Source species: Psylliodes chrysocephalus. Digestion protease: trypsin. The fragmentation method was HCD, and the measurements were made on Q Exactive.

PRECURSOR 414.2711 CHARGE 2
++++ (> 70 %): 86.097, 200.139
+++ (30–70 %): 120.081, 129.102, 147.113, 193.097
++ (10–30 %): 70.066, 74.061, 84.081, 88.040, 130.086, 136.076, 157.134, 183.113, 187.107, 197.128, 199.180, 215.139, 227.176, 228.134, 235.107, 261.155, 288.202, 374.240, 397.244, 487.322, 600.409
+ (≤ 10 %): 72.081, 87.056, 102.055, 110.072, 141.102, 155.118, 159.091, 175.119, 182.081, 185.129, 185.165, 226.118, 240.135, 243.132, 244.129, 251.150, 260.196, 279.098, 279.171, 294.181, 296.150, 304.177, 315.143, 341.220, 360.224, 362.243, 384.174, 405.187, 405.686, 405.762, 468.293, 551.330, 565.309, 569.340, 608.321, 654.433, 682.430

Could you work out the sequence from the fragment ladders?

Neutral precursor mass: 826.528 Da, from m/z 414.2711 at charge 2+.

Stepping through the y ions from the C-terminus, beginning from water plus a proton (19.018):
y1 147.113: +128.095 = K
y2 261.155: +114.042 = N
y3 374.240: +113.085 = L/I
y4 487.322: +113.082 = L/I
y5 600.409: +113.087 = L/I
MH+ - last y ion: 227.13 = a gap (could be A + R, or L/I + N, or Q + V, in either order)

b ladder, starting at 1.007 for a proton, read from the N-terminus:
b2 228.134: +227.127 = a gap (could be A + R, or L/I + N, or Q + V, in either order)
b3 341.220: +113.086 = L/I

Result: [gap 227.127]LLLNK, incomplete where a mass is shown. Any L could be I.

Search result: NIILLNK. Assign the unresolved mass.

- NI: calculated 227.127, observed 227.127
Total: 826.528 Da calculated, 826.528 Da from the precursor.

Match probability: 98%
Peak annotations: imm K-NH3 (84.081), imm L/I (86.097), a1 (87.056), y1-H2O (129.102), y1-NH3 (130.086), y1 (147.113), int(II-CO) (199.180), a2 (200.139), int(II) (227.176), b2 (228.134), y2-NH3 (244.129), y2 (261.155), b3 (341.220), y3 (374.240), p-NH3^2 (405.762), y4 (487.322), y5 (600.409)